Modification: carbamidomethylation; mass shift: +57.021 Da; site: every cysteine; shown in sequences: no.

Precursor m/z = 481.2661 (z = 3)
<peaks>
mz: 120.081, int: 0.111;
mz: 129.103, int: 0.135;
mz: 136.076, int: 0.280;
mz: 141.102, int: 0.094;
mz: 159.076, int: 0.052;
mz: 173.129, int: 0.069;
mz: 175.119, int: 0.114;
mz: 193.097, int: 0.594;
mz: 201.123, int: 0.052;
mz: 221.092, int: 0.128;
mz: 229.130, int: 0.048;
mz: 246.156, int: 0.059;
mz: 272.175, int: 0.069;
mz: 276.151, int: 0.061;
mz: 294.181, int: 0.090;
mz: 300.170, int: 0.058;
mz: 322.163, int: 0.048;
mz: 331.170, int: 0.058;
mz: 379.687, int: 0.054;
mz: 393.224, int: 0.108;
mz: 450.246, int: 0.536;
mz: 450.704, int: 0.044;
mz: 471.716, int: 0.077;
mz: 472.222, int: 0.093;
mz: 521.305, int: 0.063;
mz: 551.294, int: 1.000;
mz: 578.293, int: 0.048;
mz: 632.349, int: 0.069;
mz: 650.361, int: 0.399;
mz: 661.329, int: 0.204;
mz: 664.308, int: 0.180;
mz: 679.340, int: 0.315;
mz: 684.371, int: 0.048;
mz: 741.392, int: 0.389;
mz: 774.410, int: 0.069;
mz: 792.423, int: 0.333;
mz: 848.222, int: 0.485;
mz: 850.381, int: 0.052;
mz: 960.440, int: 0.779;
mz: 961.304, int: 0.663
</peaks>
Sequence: KQYGTTLVTGFAR
Reliability: 99%
Other contenders: none found
Molecular formula: C65H104N18O19 | Theoretical neutral mass: 1440.7725 Da | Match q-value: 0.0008 | Measured neutral mass: 1440.776 Da | Order not fixed by the main ion series: K1-T5
What each peak is:
<peaks>
mz: 120.081, int: 0.111 (b2-H2O(2+));
mz: 129.103, int: 0.135 (unknown);
mz: 136.076, int: 0.280 (Imm-Y);
mz: 141.102, int: 0.094 (unknown);
mz: 159.076, int: 0.052 (internal GT);
mz: 173.129, int: 0.069 (internal VT-CO);
mz: 175.119, int: 0.114 (y1);
mz: 193.097, int: 0.594 (internal YG-CO);
mz: 201.123, int: 0.052 (internal VT);
mz: 221.092, int: 0.128 (internal YG);
mz: 229.130, int: 0.048 (y2-NH3);
mz: 246.156, int: 0.059 (y2);
mz: 272.175, int: 0.069 (unknown);
mz: 276.151, int: 0.061 (y5(2+));
mz: 294.181, int: 0.090 (unknown);
mz: 300.170, int: 0.058 (unknown);
mz: 322.163, int: 0.048 (unknown);
mz: 331.170, int: 0.058 (b6-H2O(2+));
mz: 379.687, int: 0.054 (unknown);
mz: 393.224, int: 0.108 (y3);
mz: 450.246, int: 0.536 (y4);
mz: 450.704, int: 0.044 (unknown);
mz: 471.716, int: 0.077 (unknown);
mz: 472.222, int: 0.093 (unknown);
mz: 521.305, int: 0.063 (unknown);
mz: 551.294, int: 1.000 (y5);
mz: 578.293, int: 0.048 (b5);
mz: 632.349, int: 0.069 (y6-H2O);
mz: 650.361, int: 0.399 (y6);
mz: 661.329, int: 0.204 (b6-H2O);
mz: 664.308, int: 0.180 (unknown);
mz: 679.340, int: 0.315 (b6);
mz: 684.371, int: 0.048 (unknown);
mz: 741.392, int: 0.389 (unknown);
mz: 774.410, int: 0.069 (b7-H2O);
mz: 792.423, int: 0.333 (b7);
mz: 848.222, int: 0.485 (unknown);
mz: 850.381, int: 0.052 (unknown);
mz: 960.440, int: 0.779 (unknown);
mz: 961.304, int: 0.663 (unknown)
</peaks>

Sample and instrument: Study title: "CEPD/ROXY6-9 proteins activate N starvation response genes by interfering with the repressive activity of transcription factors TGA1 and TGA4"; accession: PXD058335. The sample was prepared from Arabidopsis thaliana. Conditions of this sample: strain: Col-0; material: root; treatment: biotin 150 µM, 1 h; extract: streptavidin pull-down of biotinylated proteins. The digest was prepared with trypsin. Which instrument? Q Exactive HF. Where isotope peaks gave a fragment's charge, it was converted to its singly charged m/z.